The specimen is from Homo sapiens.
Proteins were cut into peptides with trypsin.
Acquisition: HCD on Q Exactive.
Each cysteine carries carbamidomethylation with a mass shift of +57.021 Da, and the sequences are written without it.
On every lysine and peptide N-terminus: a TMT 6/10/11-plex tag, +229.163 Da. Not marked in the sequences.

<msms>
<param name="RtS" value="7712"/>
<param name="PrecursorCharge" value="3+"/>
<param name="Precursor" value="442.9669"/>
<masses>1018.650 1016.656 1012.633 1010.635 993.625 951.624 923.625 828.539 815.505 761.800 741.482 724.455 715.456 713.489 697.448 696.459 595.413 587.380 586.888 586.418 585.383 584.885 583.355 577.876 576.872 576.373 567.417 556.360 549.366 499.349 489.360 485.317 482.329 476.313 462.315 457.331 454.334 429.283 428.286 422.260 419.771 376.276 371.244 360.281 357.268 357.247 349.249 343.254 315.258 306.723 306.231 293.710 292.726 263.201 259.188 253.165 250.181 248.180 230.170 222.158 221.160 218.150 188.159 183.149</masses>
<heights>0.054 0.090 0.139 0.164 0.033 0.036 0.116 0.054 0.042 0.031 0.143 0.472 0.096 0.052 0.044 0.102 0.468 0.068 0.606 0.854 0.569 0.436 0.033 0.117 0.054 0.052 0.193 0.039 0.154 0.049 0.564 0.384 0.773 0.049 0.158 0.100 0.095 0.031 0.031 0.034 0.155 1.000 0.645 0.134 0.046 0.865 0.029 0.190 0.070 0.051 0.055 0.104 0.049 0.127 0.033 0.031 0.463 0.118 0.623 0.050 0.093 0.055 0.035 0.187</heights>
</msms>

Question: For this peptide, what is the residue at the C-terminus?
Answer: The residue is lysine (K).

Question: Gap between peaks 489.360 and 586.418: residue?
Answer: The interval measures 97.058 and matches proline (P), residue mass 97.053.

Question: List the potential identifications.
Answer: {"LRLEPLK": "99%"}

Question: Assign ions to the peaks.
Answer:
230.170  tag ion
250.181  b2²⁺
293.710  y3²⁺
306.723  b3²⁺
315.258  a1
343.254  b1
371.244  b4²⁺
376.276  y1
419.771  b5²⁺
476.313  b6²⁺
482.329  b2-NH3
489.360  y2
586.418  y3
595.413  b3-NH3
697.448  y4-H2O
713.489  a4
715.456  y4
724.455  b4-NH3
741.482  b4
828.539  y5
923.625  a6
951.624  b6

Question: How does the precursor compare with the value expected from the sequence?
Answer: Computed m/z 442.9673, giving -0.9 ppm error.